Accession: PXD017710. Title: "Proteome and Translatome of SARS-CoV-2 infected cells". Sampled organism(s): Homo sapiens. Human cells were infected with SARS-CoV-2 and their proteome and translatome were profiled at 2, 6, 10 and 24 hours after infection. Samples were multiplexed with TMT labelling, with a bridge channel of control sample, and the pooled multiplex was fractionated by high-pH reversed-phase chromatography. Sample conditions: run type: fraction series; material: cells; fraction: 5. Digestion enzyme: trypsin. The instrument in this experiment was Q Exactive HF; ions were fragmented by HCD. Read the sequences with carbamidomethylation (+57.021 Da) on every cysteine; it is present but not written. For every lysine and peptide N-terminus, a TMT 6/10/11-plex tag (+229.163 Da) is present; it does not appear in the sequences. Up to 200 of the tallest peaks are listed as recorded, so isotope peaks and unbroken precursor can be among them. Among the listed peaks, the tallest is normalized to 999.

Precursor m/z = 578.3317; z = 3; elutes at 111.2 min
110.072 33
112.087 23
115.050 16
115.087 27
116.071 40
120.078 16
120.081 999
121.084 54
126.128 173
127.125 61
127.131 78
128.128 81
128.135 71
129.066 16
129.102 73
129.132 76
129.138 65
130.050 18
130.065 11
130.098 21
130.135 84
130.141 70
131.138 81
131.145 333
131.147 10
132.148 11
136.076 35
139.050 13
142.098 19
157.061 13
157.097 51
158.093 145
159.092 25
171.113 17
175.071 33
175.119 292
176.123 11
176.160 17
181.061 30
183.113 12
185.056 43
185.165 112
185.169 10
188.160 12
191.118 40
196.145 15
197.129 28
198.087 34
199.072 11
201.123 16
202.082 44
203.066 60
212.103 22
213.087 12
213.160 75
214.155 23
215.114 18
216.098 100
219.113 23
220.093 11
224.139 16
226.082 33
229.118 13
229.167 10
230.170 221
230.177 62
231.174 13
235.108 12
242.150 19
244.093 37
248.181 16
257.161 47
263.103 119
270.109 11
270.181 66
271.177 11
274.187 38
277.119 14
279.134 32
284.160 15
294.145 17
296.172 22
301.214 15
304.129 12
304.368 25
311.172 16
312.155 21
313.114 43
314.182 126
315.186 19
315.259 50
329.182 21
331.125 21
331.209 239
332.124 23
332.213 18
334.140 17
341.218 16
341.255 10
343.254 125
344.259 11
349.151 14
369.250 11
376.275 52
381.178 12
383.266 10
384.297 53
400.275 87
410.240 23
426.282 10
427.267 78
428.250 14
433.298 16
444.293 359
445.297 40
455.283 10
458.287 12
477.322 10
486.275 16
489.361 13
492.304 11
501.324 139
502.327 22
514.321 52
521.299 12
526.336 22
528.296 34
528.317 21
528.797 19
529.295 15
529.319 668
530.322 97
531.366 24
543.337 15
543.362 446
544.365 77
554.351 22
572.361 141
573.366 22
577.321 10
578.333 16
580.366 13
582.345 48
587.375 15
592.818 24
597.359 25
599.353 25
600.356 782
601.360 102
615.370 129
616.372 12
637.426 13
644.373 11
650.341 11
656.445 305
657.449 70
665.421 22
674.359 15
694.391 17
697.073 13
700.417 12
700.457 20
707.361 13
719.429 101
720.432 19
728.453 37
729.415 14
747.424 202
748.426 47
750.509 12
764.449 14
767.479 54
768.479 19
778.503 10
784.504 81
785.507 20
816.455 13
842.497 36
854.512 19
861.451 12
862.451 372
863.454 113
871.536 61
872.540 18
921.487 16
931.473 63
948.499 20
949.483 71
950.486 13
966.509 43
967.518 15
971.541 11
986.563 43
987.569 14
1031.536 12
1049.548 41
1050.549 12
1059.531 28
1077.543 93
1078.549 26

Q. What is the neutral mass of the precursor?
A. 1731.973 Da, from (m/z − 1.00728) × 3.

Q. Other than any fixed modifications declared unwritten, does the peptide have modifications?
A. No, there is none to report.

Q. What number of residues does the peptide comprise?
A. Residues: 14.

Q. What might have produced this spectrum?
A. LGEAFDSQLVIGVR [very strong]

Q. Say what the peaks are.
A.
m/z 112.087: immonium R-17
m/z 120.081: immonium F
m/z 121.084: immonium F isotope
m/z 126.128: reporter ion
m/z 127.125: reporter ion
m/z 127.131: reporter ion
m/z 128.128: reporter ion
m/z 128.135: reporter ion
m/z 129.102: GV-28 internal
m/z 129.132: reporter ion
m/z 129.138: reporter ion
m/z 130.135: reporter ion
m/z 130.141: reporter ion
m/z 131.138: reporter ion
m/z 131.145: reporter ion
m/z 131.147: reporter ion
m/z 132.148: reporter ion isotope
m/z 157.097: GV internal
m/z 158.093: y1-17
m/z 171.113: IG internal
m/z 175.071: DS-28 internal
m/z 175.119: y1
m/z 176.123: y1 isotope
m/z 185.056: DS-18 internal
m/z 185.165: LV-28 internal
m/z 191.118: AF-28 internal
m/z 198.087: SQ-18 internal
m/z 203.066: DS internal
m/z 213.160: LV internal
m/z 214.155: QL-28 internal
m/z 216.098: SQ internal
m/z 219.113: AF internal
m/z 230.170: intact tag
m/z 231.174: intact tag isotope
m/z 235.108: FD-28 internal
m/z 242.150: QL internal
m/z 257.161: y2-17
m/z 263.103: FD internal
m/z 270.181: VIG internal
m/z 274.187: y2
m/z 311.172: SQL-18 internal
m/z 313.114: DSQ-18 internal
m/z 314.182: y3-17
m/z 315.186: y3-17 isotope
m/z 315.259: a1
m/z 329.182: SQL internal
m/z 331.125: DSQ internal
m/z 331.209: y3
m/z 332.213: y3 isotope
m/z 334.140: AFD internal
m/z 341.218: QLV internal
m/z 343.254: b1
m/z 344.259: b1 isotope
m/z 369.250: VIGV internal
m/z 383.266: LVIG internal
m/z 400.275: b2
m/z 426.282: y4-18
m/z 427.267: y4-17
m/z 428.250: SQLV internal
m/z 444.293: y4
m/z 445.297: y4 isotope
m/z 501.324: a3
m/z 502.327: a3 isotope
m/z 526.336: y5-17
m/z 529.319: b3
m/z 530.322: b3 isotope
m/z 543.362: y5
m/z 544.365: y5 isotope
m/z 572.361: a4
m/z 573.366: a4 isotope
m/z 578.333: parent^3
m/z 582.345: b4-18
m/z 600.356: b4
m/z 601.360: b4 isotope
m/z 656.445: y6
m/z 657.449: y6 isotope
m/z 719.429: a5
m/z 720.432: a5 isotope
m/z 729.415: b5-18
m/z 747.424: b5
m/z 748.426: b5 isotope
m/z 767.479: y7-17
m/z 768.479: y7-17 isotope
m/z 784.504: y7
m/z 785.507: y7 isotope
m/z 854.512: y8-17
m/z 862.451: b6
m/z 863.454: b6 isotope
m/z 871.536: y8
m/z 872.540: y8 isotope
m/z 921.487: a7
m/z 931.473: b7-18
m/z 949.483: b7
m/z 950.486: b7 isotope
m/z 986.563: y9
m/z 987.569: y9 isotope
m/z 1049.548: a8
m/z 1050.549: a8 isotope
m/z 1059.531: b8-18
m/z 1077.543: b8
m/z 1078.549: b8 isotope

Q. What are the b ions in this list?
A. b1, b2, b3, b4, b5, b6, b7 and b8.

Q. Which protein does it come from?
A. Cullin-5 (CUL5, Q93034), residues 168 to 181.